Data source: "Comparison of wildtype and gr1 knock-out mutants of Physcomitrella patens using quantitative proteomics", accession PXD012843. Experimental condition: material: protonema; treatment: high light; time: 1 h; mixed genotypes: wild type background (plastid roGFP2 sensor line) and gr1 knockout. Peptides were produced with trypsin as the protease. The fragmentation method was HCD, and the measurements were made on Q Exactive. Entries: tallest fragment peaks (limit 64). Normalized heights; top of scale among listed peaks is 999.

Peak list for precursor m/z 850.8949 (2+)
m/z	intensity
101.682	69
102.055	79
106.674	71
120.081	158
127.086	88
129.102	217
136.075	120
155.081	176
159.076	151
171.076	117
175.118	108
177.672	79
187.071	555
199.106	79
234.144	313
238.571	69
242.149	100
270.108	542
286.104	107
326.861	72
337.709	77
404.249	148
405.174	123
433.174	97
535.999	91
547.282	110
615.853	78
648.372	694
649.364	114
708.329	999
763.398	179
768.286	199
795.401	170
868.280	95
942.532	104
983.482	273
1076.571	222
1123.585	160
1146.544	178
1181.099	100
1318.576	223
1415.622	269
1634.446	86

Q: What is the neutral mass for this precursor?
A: (m/z − 1.00728) × 2 = 1699.775 Da.

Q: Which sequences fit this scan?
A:
1. GEVPGDYGYDPFGLSK, almost certain

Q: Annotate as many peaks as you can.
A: 102.055 (imm(E)), 120.081 (imm(F)), 127.086 (internal PG-CO), 129.102 (y1-H2O), 136.075 (imm(Y)), 155.081 (internal PG), 159.076 (a2), 187.071 (b2), 234.144 (y2), 270.108 (internal PGD), 404.249 (y4), 433.174 (internal PGDY), 648.372 (y6), 708.329 (y13²⁺), 763.398 (y7), 983.482 (y9), 1146.544 (y10)

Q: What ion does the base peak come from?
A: The peak at m/z 708.329 is the ion y13²⁺, which here means the last 13 residues (PGDYGYDPFGLSK), charge 2+.